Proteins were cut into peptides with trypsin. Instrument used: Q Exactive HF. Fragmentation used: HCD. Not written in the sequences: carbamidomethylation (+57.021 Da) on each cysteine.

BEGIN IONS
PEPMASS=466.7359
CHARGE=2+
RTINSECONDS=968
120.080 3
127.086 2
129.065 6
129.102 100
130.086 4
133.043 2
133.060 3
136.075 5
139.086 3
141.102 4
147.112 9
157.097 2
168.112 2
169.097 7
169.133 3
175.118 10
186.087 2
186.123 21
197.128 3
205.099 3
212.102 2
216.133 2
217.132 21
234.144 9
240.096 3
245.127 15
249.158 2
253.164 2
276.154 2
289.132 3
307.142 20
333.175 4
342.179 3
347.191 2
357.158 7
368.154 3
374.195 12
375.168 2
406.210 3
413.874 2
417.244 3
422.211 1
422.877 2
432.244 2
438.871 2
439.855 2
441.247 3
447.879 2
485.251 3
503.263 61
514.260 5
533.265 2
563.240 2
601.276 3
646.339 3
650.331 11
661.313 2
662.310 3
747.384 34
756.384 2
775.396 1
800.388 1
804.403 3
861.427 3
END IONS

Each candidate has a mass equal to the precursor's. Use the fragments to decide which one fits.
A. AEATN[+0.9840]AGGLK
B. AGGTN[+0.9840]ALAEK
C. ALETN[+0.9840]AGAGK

B fits best.

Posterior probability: 95%
Ions assigned: 147.112 is y1 | 276.154 is y2 | 347.191 is y3 | 646.339 is y6 | 747.384 is y7 | 374.195 is y7++ | 804.403 is y8 | 861.427 is y9 | 129.065 is b2 | 186.087 is b3 | 129.102 is y1-H2O | 130.086 is y1-NH3 | 422.211 is y9-H2O++